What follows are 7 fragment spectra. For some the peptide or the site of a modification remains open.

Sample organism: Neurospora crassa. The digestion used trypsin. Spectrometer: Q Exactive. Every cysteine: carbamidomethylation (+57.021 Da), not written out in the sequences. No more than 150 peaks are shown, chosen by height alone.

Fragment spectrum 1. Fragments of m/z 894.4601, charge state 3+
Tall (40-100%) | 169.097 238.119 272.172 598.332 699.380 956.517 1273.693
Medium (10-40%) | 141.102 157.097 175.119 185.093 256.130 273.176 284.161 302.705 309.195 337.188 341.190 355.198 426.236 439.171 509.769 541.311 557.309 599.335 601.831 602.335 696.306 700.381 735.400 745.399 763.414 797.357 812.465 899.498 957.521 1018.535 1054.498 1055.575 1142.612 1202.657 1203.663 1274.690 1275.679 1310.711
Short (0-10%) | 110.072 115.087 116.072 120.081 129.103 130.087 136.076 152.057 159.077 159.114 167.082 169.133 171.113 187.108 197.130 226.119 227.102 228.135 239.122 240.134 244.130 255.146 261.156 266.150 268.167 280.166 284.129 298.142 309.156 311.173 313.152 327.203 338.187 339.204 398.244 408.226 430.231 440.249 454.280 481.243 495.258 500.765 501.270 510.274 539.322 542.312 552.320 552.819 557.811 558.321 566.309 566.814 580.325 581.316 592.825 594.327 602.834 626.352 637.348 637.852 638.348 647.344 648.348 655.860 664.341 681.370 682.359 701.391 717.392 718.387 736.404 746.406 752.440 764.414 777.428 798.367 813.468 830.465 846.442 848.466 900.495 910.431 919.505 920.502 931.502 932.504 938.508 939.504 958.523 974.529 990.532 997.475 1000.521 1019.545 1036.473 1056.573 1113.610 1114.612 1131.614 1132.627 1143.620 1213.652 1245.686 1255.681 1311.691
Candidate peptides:
1. SPVAALSHPASIAAPASVGSLTGSIS[Phospho]PR - very high, 99%
Calculated monoisotopic mass: 2680.3585 Da
Share of listed intensity explained: 82%
Cleavages seen: 19 of 27
Ions assigned:
110.072 → imm(H)
141.102 → int PA-28
157.097 → a2
159.077 → int AS
159.114 → int SV-28
167.082 → b2-18
169.097 → int PA
169.133 → int PV-28
171.113 → int VA
175.119 → y1
185.093 → b2
187.108 → int SV
197.130 → int PV
226.119 → int SVG-18
238.119 → int PAS-18
239.122 → int PAS-18 iso1
240.134 → int AAP
244.130 → int SVG
255.146 → y2-17
256.130 → int PAS
266.150 → b3-18
268.167 → int PVA
272.172 → y2
273.176 → y2 iso1
284.161 → b3
311.173 → int AAPA
327.203 → a4
337.188 → b4-18
339.204 → int PVAA
341.190 → y3-98
355.198 → b4
408.226 → b5-18
426.236 → b5
439.171 → y3
440.249 → int PASIA
454.280 → y4-98
500.765 → b11-18^2
501.270 → b11-18^2 iso1
509.769 → b11^2
510.274 → b11^2 iso1
539.322 → b6
541.311 → y5-98
542.312 → y5-98 iso1
557.309 → b12-18^2
557.811 → b12-18^2 iso1
566.309 → b12^2
566.814 → b12^2 iso1
592.825 → b13-18^2
598.332 → y6-98
599.335 → y6-98 iso1
601.831 → b13^2
602.335 → b13^2 iso1
602.834 → b13^2 iso2
626.352 → b7
637.348 → b14^2
637.852 → b14^2 iso1
638.348 → b14^2 iso2
655.860 → y14-98^2
696.306 → y6
699.380 → y7-98
700.381 → y7-98 iso1
745.399 → b8-18
746.406 → b8-18 iso1
763.414 → b8
764.414 → b8 iso1
797.357 → y7
798.367 → y7 iso1
812.465 → y8-98
813.468 → y8-98 iso1
899.498 → y9-98
900.495 → y9-98 iso1
931.502 → b10
932.504 → b10 iso1
956.517 → y10-98
957.521 → y10-98 iso1
958.523 → y10-98 iso2
990.532 → a11
997.475 → y9
1000.521 → b11-18
1018.535 → b11
1019.545 → b11 iso1
1054.498 → y10
1113.610 → b12-18
1114.612 → b12-18 iso1
1131.614 → b12
1132.627 → b12 iso1
1142.612 → y12-98
1143.620 → y12-98 iso1
1202.657 → b13
1203.663 → b13 iso1
1213.652 → y13-98
1255.681 → b14-18
1273.693 → b14
1274.690 → b14 iso1
1310.711 → y14-98

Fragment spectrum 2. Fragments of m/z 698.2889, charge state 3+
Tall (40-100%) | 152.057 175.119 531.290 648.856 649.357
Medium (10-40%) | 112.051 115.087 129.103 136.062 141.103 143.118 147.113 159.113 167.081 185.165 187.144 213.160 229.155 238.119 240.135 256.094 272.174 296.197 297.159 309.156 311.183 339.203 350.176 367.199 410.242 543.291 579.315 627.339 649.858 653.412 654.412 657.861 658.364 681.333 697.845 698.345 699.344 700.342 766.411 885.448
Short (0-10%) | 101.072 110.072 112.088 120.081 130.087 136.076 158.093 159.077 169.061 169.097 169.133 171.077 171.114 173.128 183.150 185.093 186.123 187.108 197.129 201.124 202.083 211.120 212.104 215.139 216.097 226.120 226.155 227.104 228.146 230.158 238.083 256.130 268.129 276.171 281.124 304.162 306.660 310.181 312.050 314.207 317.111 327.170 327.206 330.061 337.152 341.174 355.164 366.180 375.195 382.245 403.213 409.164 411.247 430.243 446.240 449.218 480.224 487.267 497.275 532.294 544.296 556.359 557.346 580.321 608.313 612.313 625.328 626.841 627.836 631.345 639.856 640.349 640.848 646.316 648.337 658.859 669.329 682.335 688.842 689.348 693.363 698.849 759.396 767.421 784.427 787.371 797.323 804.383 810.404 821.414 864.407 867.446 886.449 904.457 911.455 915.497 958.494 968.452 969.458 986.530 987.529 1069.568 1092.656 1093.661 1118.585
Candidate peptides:
1. GLS[Phospho]GLSQSNDASVSS[Phospho]PAAER - very low, 35%
2. GLSGLSQS[Phospho]NDASVSS[Phospho]PAAER - very low, 25%
3. GLSGLSQSNDAS[Phospho]VSS[Phospho]PAAER - very low, 15%
4. GLSGLS[Phospho]QSNDASVSS[Phospho]PAAER - very low, 10%
The doubt is over which residue is modified.
Ions assigned (best match):
101.072 → imm(Q)
112.088 → imm(R-17)
143.118 → a2
158.093 → y1-17
171.114 → b2
175.119 → y1
240.135 → b3-98
297.159 → b4-98
304.162 → y2
306.660 → y6-98^2
350.176 → y7-98^2
375.195 → y3
410.242 → b5-98
411.247 → b5-98 iso1
446.240 → y4
497.275 → b6-98
543.291 → y5
544.296 → y5 iso1
612.313 → y6-98
625.328 → b7-98
797.323 → y7
885.448 → y9-98
886.449 → y9-98 iso1

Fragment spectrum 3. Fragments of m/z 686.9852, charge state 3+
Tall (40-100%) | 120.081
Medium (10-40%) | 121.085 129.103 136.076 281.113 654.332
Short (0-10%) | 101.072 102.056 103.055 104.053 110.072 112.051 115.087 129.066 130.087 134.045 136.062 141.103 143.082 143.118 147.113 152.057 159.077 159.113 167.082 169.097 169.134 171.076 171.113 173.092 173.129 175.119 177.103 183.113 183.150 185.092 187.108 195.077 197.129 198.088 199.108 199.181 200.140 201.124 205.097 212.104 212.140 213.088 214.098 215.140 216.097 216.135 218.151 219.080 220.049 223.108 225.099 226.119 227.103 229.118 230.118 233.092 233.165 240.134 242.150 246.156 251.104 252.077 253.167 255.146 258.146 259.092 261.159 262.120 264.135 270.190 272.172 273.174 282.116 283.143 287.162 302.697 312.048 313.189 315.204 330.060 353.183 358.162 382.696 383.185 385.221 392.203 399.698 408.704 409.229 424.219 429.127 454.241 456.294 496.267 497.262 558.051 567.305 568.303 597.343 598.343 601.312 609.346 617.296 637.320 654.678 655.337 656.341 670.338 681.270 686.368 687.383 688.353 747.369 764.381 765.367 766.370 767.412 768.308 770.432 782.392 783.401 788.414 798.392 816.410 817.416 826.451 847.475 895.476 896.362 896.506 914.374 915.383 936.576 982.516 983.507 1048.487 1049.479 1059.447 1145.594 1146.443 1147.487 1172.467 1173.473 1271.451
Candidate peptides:
1. IRDS[Phospho]FSQYSLQSASHPR - high, 95%
Calculated monoisotopic mass: 2057.9320 Da
Share of listed intensity explained: 59%
Cleavages seen: 13 of 16
Ions assigned:
101.072 → imm(Q)
110.072 → imm(H)
120.081 → imm(F)
121.085 → imm(F) iso1
136.076 → imm(Y)
159.077 → int SA
173.129 → int SL-28
175.119 → y1
183.113 → int SL-18
198.088 → int SQ-18
201.124 → int SL
216.097 → int SQ
223.108 → int YS-28
225.099 → int SH
233.092 → int YS-18
242.150 → int LQ
251.104 → int YS
253.167 → b2-17
255.146 → y2-17
270.190 → b2
272.172 → y2
273.174 → y2 iso1
382.696 → y7-18^2
383.185 → y7-17^2
385.221 → b3
392.203 → y3-17
408.704 → b7-98^2
409.229 → y3
454.241 → b4-98
496.267 → y4
567.305 → y5
568.303 → y5 iso1
601.312 → b5-98
637.320 → y11^2
654.332 → y6
655.337 → y6 iso1
656.341 → y6 iso2
681.270 → b5-18
764.381 → y7-18
765.367 → y7-17
766.370 → y7-17 iso1
768.308 → b6-18
782.392 → y7
783.401 → y7 iso1
816.410 → b7-98
817.416 → b7-98 iso1
895.476 → y8
896.362 → b7-18
914.374 → b7
915.383 → b7 iso1
982.516 → y9

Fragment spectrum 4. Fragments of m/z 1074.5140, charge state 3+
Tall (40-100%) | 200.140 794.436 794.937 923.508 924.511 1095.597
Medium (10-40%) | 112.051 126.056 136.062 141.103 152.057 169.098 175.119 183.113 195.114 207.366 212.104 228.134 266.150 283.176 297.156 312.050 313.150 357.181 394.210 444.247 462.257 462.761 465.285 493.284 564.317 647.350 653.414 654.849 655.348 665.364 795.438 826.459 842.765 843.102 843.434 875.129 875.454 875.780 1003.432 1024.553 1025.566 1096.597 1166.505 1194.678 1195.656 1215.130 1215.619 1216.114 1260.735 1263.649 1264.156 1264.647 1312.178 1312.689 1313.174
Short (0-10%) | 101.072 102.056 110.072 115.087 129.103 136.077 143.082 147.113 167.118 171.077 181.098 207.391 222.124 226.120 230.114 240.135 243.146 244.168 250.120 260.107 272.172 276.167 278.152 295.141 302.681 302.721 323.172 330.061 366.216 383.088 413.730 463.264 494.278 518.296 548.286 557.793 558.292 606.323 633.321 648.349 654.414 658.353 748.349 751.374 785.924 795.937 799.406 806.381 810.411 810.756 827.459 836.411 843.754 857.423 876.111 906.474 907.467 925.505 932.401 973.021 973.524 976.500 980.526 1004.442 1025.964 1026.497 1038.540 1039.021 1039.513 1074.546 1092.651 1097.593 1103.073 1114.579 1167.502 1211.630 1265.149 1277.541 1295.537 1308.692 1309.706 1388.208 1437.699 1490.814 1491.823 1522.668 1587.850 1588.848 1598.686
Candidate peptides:
1. AASTST[Phospho]PPPQQMSARPPQPPPPTTAVSASQR - low, 50%
2. AASTS[Phospho]TPPPQQMSARPPQPPPPTTAVSASQR - very low, 15%
3. AAS[Phospho]TSTPPPQQMSARPPQPPPPTTAVSASQR - very low, 15%
4. AAST[Phospho]STPPPQQMSARPPQPPPPTTAVSASQR - very low, 5%
The doubt is over which residue is modified.
Ions assigned (best match):
101.072 → imm(Q)
115.087 → a2
143.082 → b2
175.119 → y1
212.104 → b3-18
222.124 → y4-18^2
230.114 → b3
313.150 → b4-18
548.286 → y5
557.793 → y11^2
558.292 → y11^2 iso1
606.323 → y12^2
647.350 → y6
648.349 → y6 iso1
654.849 → y13^2
655.348 → y13^2 iso1
973.021 → y19^2
973.524 → y19^2 iso1
1038.540 → y20^2
1114.579 → y11
1211.630 → y12
1215.130 → y23^2
1263.649 → y24^2
1264.156 → y24^2 iso1
1264.647 → y24^2 iso2
1265.149 → y24^2 iso3
1277.541 → b12
1308.692 → y13
1309.706 → y13 iso1
1312.178 → y25^2
1312.689 → y25^2 iso1
1437.699 → y27-17^2

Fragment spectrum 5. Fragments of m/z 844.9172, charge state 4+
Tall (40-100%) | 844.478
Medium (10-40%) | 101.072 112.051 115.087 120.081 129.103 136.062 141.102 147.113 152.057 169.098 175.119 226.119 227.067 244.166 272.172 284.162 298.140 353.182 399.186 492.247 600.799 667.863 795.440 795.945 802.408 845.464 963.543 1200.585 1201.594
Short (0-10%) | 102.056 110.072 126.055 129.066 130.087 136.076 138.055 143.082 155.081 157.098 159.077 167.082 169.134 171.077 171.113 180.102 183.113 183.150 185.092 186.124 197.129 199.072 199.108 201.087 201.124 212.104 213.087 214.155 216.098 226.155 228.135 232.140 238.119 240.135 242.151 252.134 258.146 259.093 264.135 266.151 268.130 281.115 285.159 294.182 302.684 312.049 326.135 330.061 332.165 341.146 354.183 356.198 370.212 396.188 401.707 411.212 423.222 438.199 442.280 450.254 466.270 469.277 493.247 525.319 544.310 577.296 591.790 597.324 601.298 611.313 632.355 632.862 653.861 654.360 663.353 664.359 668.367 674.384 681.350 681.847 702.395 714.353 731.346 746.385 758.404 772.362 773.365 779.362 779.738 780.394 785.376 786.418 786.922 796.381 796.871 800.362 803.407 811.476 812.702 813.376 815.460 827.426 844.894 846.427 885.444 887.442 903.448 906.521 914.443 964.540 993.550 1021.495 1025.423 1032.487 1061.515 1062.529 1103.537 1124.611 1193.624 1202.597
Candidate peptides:
1. QIQVQTEPDPQPPVES[Phospho]PIIPAETPQATTER - high, 85%
2. another sequence or form - very low, 15%
Calculated monoisotopic mass: 3375.6235 Da
Share of listed intensity explained: 18%
Cleavages seen: 12 of 29
Ions assigned:
101.072 → a1
102.056 → imm(E)
175.119 → y1
214.155 → a2
242.151 → b2
353.182 → y6^2
370.212 → b3
401.707 → y7^2
469.277 → b4
577.296 → y5
591.790 → y11-18^2
600.799 → y11^2
601.298 → y11^2 iso1
681.350 → b6-17
785.376 → y7-17
802.408 → y7
803.407 → y7 iso1
827.426 → b7
885.444 → y8-18
903.448 → y8
1021.495 → b9-18
1032.487 → y9
1103.537 → y10
1200.585 → y11
1201.594 → y11 iso1
1202.597 → y11 iso2

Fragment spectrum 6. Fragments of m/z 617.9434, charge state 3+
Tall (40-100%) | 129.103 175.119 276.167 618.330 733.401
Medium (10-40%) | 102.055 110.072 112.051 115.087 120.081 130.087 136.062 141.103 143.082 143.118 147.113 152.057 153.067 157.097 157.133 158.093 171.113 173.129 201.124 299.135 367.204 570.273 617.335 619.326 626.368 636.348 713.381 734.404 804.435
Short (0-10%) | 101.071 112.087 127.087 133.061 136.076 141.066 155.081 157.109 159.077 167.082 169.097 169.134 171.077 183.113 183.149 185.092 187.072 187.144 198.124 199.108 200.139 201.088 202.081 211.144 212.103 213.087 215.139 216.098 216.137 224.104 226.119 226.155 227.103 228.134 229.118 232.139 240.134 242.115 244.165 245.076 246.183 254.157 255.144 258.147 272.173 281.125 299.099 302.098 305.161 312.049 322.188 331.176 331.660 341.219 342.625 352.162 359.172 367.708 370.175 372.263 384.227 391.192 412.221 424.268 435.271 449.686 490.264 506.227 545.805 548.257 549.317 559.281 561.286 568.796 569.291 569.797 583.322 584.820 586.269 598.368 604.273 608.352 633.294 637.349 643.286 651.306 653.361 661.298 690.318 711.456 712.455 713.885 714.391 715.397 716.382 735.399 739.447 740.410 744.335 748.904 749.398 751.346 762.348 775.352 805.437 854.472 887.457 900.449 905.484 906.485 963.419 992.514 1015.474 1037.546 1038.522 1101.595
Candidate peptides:
1. AAS[Phospho]FSGTGTSTAPSNIFR - low, 40%
2. AASFS[Phospho]GTGTSTAPSNIFR - very low, 20%
3. AASFSGT[Phospho]GTSTAPSNIFR - very low, 15%
4. AASFSGTGT[Phospho]STAPSNIFR - very low, 10%
5. another sequence or form - very low, 15%
The doubt is over which residue is modified.
Ions assigned (best match):
112.087 → imm(R-17)
115.087 → a2
120.081 → imm(F)
143.082 → b2
157.109 → y1-18
158.093 → y1-17
175.119 → y1
212.103 → b3-98
216.098 → int GTG
281.125 → int PSN-18
299.135 → int PSN
305.161 → y2-17
322.188 → y2
359.172 → b4-98
367.204 → y6^2
367.708 → y6^2 iso1
370.175 → int APSN
412.221 → int PSNI
435.271 → y3
549.317 → y4
604.273 → b7-98
636.348 → y5
637.349 → y5 iso1
661.298 → b8-98
715.397 → y6-18
716.382 → y6-17
733.401 → y6
734.404 → y6 iso1
762.348 → b9-98
804.435 → y7
805.437 → y7 iso1
905.484 → y8
906.485 → y8 iso1
992.514 → y9

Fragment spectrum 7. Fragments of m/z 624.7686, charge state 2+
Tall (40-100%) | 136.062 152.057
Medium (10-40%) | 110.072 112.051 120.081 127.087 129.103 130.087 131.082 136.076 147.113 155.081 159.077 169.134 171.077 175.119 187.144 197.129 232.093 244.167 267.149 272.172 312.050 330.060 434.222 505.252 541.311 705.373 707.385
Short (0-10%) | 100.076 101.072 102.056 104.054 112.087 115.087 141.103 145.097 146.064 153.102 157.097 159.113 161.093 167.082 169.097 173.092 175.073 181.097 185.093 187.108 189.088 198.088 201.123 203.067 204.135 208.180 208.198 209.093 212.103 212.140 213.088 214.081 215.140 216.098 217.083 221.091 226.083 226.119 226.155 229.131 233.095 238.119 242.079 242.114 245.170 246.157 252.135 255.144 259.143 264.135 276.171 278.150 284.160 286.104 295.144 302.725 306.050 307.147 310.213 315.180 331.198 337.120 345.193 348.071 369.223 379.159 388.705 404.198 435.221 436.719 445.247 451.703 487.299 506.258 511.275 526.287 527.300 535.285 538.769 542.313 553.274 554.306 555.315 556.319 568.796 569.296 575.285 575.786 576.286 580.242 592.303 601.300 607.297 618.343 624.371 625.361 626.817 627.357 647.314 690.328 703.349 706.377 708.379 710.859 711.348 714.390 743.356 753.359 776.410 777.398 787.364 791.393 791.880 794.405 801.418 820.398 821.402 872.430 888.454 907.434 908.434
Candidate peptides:
1. TLS[Phospho]M[Oxidation]QFNSPK - moderate, 65%
2. T[Phospho]LSM[Oxidation]QFNSPK - very low, 25%
The doubt is over which residue is modified.
Ions assigned (best match):
101.072 → imm(Q)
104.054 → imm(M)
120.081 → imm(F)
129.103 → y1-18
130.087 → y1-17
147.113 → y1
187.144 → a2
197.129 → b2-18
215.140 → b2
226.155 → y2-18
244.167 → y2
245.170 → y2 iso1
284.160 → b3-98
331.198 → y3
445.247 → y4
575.285 → y5-17
576.286 → y5-17 iso1
592.303 → y5
703.349 → y6-17